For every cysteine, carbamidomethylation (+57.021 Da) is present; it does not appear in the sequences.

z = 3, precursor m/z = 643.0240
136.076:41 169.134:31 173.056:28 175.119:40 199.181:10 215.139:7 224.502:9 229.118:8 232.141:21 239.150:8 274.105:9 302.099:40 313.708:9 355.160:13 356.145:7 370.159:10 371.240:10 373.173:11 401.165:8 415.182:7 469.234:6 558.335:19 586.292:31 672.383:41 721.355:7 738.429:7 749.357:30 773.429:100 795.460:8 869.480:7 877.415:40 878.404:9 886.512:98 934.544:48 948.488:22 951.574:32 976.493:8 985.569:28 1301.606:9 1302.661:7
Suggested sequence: [Formyl]-RVGGSTYQVPVEVRPVR
How sure: very weak, 15%
Other possibilities: RVGGS[Formyl]TYQVPVEVRPVR, very weak, 10%; RVGGST[Formyl]YQVPVEVRPVR, very weak, 10%
Neutral mass: 1926.050 Da
Fragment matches (first sequence): {"Y immonium": 136.076, "y1": 175.119, "y5(2+)": 313.708, "y3": 371.240, "b6": 586.292, "y6-17": 738.429, "b7": 749.357, "b8": 877.415, "y8-17": 934.544, "y8": 951.574}

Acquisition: The proteins had been digested by trypsin. Spectra were acquired by HCD fragmentation.